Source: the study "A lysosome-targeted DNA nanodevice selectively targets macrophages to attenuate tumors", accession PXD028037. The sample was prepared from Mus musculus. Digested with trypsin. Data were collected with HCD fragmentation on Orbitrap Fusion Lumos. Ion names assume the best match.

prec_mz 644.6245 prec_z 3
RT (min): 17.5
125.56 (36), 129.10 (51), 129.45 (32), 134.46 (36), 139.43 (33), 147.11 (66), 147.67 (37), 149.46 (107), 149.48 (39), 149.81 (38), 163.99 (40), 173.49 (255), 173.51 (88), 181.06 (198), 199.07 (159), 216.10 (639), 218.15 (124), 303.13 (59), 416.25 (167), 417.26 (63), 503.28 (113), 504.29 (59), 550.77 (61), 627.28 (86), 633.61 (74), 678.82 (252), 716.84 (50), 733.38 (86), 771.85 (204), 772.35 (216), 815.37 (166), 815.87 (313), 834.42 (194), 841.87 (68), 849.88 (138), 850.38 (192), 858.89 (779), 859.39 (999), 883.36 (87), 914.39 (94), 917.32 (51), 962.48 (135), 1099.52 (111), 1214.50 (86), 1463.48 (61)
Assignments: 129.10: y1-H2O | 147.11: y1 | 199.07: b2-NH3 | 216.10: b2 | 218.15: y2 | 303.13: b3 | 416.25: y4 | 503.28: y5 | 678.82: y13++ | 733.38: y7 | 771.85: y15++ | 772.35: y15++ 13C | 815.37: y16++ | 815.87: y16++ 13C | 834.42: y8 | 849.88: y17-H2O++ | 850.38: y17-NH3++ | 858.89: y17++ | 859.39: y17++ 13C | 914.39: y18-NH3++ | 962.48: y9 | 1099.52: y10
Call: SQSSGEGEAHQTTESPTAK - 99%
Modified residues: none
Elemental formula: C76H122N24O35
Calculated monoisotopic mass: 1930.8504 Da
Error: +0.6 ppm
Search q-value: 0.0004
Source protein: Inactive tyrosine-protein kinase PEAK1 (Peak1, Q69Z38)
Neutral mass: 1930.852 Da
Order taken from the database: S1-Q2, G5-E6, G7-A9, T13-E14, P16-T17